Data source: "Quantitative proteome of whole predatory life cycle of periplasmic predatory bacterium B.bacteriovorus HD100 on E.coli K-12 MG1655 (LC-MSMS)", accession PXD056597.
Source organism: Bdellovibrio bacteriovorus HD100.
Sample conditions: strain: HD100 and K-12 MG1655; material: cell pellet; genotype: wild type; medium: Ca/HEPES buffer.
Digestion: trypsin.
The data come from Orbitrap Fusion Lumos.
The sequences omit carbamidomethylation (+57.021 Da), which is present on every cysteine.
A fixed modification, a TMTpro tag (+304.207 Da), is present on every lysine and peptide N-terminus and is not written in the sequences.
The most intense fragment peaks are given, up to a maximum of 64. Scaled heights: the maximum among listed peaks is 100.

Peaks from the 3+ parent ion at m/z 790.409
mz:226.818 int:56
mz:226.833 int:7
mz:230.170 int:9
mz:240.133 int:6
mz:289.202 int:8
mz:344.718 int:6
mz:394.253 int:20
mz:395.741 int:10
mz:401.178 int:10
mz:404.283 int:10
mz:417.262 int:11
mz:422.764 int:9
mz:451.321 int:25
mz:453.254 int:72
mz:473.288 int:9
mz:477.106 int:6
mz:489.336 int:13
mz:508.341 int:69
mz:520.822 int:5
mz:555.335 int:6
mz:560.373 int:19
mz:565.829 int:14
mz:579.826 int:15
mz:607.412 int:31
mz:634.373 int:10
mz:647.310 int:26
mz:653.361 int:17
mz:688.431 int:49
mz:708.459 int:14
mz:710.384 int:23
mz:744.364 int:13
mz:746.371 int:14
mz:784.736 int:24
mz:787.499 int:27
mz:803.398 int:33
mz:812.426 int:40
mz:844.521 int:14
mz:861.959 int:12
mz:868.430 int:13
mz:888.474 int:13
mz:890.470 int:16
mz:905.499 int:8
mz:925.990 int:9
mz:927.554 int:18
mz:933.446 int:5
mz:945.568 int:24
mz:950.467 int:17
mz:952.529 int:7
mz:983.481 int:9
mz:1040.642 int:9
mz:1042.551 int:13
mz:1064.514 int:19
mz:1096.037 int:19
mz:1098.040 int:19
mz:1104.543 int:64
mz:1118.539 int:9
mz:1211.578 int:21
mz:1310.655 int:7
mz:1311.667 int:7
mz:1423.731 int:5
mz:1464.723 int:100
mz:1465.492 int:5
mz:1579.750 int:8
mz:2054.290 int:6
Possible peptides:
* VTERDPGVFNFGVGATNER (secure)
Formula: C97[13C]7H162N28[15N]2O33; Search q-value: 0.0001; Protein's organism: Bdellovibrio bacteriovorus; Observed mass: 2368.205 Da; Order taken from the database: T2-E3, P6-G7, T16-R19
Marked peaks: {"y(6)": 647.31, "y(8)": 803.40, "y(9)": 950.47, "y(10)": 1064.51, "y(11)": 1211.58, "y(12)": 1310.66, "y(14)": 1464.72, "y(15)": 1579.75, "y(16)^2": 868.43, "y(18)^2": 983.48, "b(1)": 404.28, "b(3)": 634.37, "b(4)^2": 395.74, "b(5)": 905.50, "b(5)^2": 453.25, "b(8)^2": 579.83, "b(9)^2": 653.36, "b(10)^2": 710.38, "b(12)^2": 812.43, "b(13)^2": 861.96, "b(14)^2": 890.47, "b(15)^2": 925.99, "y(3)-17": 401.18, "y(9)-17": 933.45, "b(5)-17": 888.47, "b(7)-17": 1042.55, "precursor-17^3": 784.74}
Likely interfering peptide: AIAQVGTISANSDETVGK (3+), giving y(1) 451.32, b(2) 489.34, y(2) 508.34, b(3) 560.37, y(3) 607.41, b(4) 688.43, y(4) 708.46, b(5) 787.50, b(6) 844.52, b(7) 945.57, y(6) 952.53, y(10) 1311.67